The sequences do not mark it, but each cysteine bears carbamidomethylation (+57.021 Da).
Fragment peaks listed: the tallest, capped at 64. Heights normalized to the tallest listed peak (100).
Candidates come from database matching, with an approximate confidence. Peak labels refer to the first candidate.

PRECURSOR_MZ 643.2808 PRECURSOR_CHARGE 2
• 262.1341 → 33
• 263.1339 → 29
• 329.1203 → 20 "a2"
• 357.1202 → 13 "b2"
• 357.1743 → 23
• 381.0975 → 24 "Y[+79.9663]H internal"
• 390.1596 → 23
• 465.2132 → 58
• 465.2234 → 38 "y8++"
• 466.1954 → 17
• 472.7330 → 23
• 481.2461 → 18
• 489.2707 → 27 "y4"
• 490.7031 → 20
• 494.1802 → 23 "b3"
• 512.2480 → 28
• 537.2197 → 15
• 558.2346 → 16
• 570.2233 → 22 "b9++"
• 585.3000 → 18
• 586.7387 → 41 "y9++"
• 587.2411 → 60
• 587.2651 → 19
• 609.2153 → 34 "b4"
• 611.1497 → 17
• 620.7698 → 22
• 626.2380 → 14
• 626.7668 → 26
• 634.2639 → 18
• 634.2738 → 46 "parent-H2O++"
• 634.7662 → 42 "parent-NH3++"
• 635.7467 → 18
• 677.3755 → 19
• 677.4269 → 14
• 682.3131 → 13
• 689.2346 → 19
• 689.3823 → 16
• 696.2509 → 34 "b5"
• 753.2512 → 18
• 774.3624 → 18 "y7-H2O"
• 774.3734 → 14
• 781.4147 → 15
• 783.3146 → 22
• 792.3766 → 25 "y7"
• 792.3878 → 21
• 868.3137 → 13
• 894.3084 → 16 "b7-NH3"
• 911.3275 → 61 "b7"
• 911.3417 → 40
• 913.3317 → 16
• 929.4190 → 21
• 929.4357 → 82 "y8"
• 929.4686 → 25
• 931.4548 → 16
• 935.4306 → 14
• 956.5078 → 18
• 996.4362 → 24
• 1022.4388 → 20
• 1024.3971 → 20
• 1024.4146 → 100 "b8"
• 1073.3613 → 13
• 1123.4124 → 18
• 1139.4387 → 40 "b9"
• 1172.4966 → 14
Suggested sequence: LY[+79.9663]HDSTNIDK
P(correct): 99%
PTMs: phosphorylation on Y2; Monoisotopic mass: 1284.5387 Da; Error: +6.5 ppm; Backbone bonds with an ion: 9 of 9; Protein's organism: Homo sapiens

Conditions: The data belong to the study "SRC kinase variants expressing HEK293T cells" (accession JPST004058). Sample source (organism): Homo sapiens. Conditions of this sample: strain: HEK293T; material: cell lysate; extract: TiO2 phosphopeptide enrichment. Peptides were produced with trypsin as the protease.